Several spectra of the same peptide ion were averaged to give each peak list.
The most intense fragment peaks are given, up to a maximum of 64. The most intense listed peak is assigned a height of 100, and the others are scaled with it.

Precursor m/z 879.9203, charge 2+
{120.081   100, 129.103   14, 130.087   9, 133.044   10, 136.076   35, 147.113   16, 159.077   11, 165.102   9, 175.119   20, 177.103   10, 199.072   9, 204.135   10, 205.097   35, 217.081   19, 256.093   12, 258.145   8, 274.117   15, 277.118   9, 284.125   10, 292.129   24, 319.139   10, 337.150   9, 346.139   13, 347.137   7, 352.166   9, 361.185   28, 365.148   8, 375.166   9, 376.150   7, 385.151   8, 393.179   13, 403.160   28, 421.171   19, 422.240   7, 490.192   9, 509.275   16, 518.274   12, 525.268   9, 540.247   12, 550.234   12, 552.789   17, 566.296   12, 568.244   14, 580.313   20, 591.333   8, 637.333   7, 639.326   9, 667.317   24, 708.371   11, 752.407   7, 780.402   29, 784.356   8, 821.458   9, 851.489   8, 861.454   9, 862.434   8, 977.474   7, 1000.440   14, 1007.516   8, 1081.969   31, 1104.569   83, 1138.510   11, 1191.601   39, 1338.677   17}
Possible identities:
1. FGSEFSPE[+57.0215]LQASFQK - 0.99
Modifications: carbamidomethylation on E8
Cleavages seen: 12 of 14
Peak assignments: y(1) = 147.113, y(3) = 422.240, y(4) = 509.275, y(5) = 580.313, y(6) = 708.371, y(7) = 821.458, y(8) = 1007.516, y(9) = 1104.569, y(9)²⁺ = 552.789, y(10) = 1191.601, y(11) = 1338.677, b(2) = 205.097, b(3) = 292.129, b(4) = 421.171, b(5) = 568.244, y(1)-H2O = 129.103, y(1)-NH3 = 130.087, y(2)-NH3 = 258.145, b(3)-H2O = 274.117, b(4)-H2O = 403.160, b(5)-H2O = 550.234, a(2) = 177.103, a(4) = 393.179, a(5) = 540.247, internal-AS = 159.077, internal-SE-H2O = 199.072, internal-SE = 217.081, internal-EF = 277.118, internal-PE[+57.0215] = 284.125, internal-PE[+57.0215]LQ = 525.268, imm. F = 120.081

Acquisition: Sampled organism(s): Escherichia coli. Precursors were fragmented using HCD.